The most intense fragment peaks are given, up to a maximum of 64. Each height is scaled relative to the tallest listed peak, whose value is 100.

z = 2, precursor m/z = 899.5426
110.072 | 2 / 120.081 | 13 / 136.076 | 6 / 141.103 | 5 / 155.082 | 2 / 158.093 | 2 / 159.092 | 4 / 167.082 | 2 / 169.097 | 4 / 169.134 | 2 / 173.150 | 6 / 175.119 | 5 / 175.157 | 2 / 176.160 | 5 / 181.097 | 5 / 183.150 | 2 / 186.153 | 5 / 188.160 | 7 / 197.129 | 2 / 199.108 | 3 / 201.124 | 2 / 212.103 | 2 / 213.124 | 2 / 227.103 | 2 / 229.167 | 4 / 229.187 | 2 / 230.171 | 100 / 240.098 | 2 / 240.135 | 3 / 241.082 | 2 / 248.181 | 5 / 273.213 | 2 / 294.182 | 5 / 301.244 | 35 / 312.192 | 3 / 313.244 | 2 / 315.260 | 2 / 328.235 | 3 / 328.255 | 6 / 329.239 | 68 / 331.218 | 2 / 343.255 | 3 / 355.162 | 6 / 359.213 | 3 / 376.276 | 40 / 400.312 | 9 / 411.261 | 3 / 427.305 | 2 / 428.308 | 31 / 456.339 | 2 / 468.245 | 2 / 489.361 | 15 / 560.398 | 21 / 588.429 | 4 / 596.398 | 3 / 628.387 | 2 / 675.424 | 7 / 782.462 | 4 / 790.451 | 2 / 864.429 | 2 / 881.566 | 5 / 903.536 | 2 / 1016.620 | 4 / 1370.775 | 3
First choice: [TMT6plex]-VVPAADLLDDALK[TMT6plex]
Certainty: firm, 99%
Modifications: a TMT 6/10/11-plex tag on the N-terminus and a TMT 6/10/11-plex tag on K13
Molecular formula: C76[13C]8H142N16[15N]2O24
Explained intensity: 72%
Cleavages seen: 10 of 12
Interpreted peaks:
* 230.171 = whole tag
* 329.239 = b1
* 376.276 = y1
* 301.244 = a1
* 428.308 = b2
* 560.398 = y3
* 489.361 = y2
* 400.312 = a2
* 675.424 = y4
* 355.162 = internal PAAD
* 141.103 = internal PA-28
* 169.097 = internal PA
* 782.462 = b6
* 1016.620 = y7
* 240.135 = internal PAA
* 1370.775 = y11
* 596.398 = b4
* 197.129 = internal VP
* 903.536 = y6
* 468.245 = internal PAADL
* 169.134 = internal VP-28
* 790.451 = y5

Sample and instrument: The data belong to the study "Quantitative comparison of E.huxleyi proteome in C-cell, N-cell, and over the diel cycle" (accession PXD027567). The biological material was derived from Emiliania huxleyi. The protease here was trypsin. The instrument was Q Exactive HF, and the fragmentation method was HCD.